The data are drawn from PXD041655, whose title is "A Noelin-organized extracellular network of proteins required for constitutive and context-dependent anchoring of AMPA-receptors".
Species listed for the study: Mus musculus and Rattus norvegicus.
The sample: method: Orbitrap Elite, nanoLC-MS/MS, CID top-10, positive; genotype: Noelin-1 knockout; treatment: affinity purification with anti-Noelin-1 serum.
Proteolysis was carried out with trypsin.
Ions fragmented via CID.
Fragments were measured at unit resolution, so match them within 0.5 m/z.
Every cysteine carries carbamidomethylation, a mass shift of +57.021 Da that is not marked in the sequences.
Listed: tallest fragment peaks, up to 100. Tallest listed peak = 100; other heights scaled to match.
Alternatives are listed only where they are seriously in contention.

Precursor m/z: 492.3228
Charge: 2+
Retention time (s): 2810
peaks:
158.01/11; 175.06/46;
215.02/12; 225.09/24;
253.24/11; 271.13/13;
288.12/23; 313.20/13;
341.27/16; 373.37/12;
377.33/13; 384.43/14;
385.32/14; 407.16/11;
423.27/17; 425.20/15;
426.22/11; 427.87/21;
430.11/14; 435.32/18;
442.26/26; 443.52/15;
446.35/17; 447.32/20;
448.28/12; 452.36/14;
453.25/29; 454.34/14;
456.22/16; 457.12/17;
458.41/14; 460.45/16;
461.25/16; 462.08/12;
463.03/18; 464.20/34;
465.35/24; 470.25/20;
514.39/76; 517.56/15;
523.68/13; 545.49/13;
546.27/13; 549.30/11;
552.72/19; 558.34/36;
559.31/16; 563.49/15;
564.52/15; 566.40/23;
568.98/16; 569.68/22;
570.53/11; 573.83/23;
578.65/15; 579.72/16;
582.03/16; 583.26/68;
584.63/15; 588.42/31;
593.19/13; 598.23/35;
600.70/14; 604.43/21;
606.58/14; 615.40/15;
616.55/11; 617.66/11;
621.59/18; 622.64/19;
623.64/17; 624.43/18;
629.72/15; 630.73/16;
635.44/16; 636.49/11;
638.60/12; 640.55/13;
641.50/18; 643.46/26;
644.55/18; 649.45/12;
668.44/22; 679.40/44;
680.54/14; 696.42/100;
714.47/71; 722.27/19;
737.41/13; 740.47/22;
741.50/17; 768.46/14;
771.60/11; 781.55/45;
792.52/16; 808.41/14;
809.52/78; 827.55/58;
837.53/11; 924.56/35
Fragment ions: y(1) (175.06), b(2)-NH3 (253.24), y(2) (288.12), a(3) (313.20), b(3) (341.27), b(4)-NH3 (453.25), b(4) (470.25), y(4) (514.39), b(5) (583.26), y(5) (643.46), b(6)-NH3 (679.40), b(6)-NH3 13C (680.54), b(6) (696.42), y(6) (714.47), b(7)-NH3 (792.52), b(7) (809.52), y(7) (827.55)
Candidates, best first:
1) RLAELLLR, 99%
Chemical formula: C44H82N14O11; Theoretical neutral mass: 982.6287 Da; Error: +2.3 ppm; Backbone bonds with an ion: 7 of 7; Measured neutral mass: 982.631 Da; Residues the ladder does not order: none